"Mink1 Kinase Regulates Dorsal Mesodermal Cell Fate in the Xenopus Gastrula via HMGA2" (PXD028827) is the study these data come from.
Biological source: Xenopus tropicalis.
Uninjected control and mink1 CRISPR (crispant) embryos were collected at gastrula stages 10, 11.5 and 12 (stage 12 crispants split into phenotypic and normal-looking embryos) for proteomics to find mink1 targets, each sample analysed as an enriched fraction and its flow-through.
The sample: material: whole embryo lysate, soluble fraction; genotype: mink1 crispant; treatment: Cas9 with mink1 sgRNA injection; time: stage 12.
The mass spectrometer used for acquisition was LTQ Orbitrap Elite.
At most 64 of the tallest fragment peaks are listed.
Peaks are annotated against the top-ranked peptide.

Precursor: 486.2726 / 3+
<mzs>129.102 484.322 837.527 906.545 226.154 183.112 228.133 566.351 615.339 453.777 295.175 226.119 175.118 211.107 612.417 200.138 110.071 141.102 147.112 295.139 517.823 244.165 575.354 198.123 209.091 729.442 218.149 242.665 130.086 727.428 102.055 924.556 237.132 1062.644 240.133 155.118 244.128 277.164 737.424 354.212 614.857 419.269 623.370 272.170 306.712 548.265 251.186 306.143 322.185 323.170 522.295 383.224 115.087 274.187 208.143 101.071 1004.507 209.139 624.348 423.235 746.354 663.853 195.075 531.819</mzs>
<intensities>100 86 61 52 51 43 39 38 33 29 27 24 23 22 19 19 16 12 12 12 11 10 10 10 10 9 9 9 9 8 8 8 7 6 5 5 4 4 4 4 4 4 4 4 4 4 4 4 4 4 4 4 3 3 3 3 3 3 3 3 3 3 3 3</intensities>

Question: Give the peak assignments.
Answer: {"y1": 175.118, "y2": 274.187, "y4": 484.322, "y4(2+)": 242.665, "y5": 612.417, "y5(2+)": 306.712, "y7": 837.527, "y7(2+)": 419.269, "y10(2+)": 615.339, "b2": 228.133, "y8-H3PO4": 906.545, "y8-H3PO4(2+)": 453.777, "y9-H3PO4(2+)": 517.823, "y10-H3PO4(2+)": 566.351, "y11-H3PO4(2+)": 623.370, "y11-NH3(2+)": 663.853, "b2-NH3": 211.107, "a2": 200.138, "internal PQ-CO": 198.123, "internal PQ": 226.119, "internal PK": 226.154, "internal PQK": 354.212, "internal PKS(+79.97)PQK": 746.354, "immonium Q": 101.071}

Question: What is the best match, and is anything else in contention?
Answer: INPKS(+79.97)PQKPIVR
Match confidence: 0.99
Lower-ranked matches: none